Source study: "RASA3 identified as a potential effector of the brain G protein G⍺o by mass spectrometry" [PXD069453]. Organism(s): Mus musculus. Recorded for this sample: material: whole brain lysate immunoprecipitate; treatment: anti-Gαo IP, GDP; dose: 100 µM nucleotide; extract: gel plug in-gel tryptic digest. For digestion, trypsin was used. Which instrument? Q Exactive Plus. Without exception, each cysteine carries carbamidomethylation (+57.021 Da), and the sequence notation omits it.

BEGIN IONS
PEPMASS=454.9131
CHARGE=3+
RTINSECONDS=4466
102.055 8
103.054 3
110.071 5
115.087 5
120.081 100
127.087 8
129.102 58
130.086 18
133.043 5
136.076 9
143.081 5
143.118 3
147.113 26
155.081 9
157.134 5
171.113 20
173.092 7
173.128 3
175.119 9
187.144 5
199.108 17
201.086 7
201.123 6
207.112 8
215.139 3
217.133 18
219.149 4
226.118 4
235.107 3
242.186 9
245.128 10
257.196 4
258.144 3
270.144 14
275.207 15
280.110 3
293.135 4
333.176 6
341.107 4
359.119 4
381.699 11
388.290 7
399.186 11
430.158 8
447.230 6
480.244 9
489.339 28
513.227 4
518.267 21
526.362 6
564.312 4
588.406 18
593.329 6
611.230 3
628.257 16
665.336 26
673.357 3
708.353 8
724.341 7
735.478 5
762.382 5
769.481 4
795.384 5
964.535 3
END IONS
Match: (+26.02)-TAAENDFVTLKK
Confidence: 0.80
Precursor neutral mass: 1361.717 Da
Labelled peaks: [(120.08, "imm F"), (129.10, "y1-H2O"), (489.34, "y4"), (147.11, "y1"), (171.11, "a2"), (588.41, "y5"), (130.09, "y1-NH3"), (199.11, "b2"), (628.26, "b6"), (275.21, "y2"), (270.14, "b3"), (399.19, "b4"), (242.19, "int. LK"), (430.16, "int. AEND"), (102.06, "imm E"), (388.29, "y3"), (173.09, "int. AE-CO"), (201.09, "int. AE"), (201.12, "int. VT"), (735.48, "y6"), (115.09, "int. AA-CO"), (187.14, "int. TL-CO"), (143.08, "int. AA"), (257.20, "y2-H2O"), (359.12, "int. END"), (341.11, "int. END-H2O"), (513.23, "b5"), (964.54, "y8"), (611.23, "b6-NH3"), (215.14, "int. TL"), (173.13, "int. VT-CO")]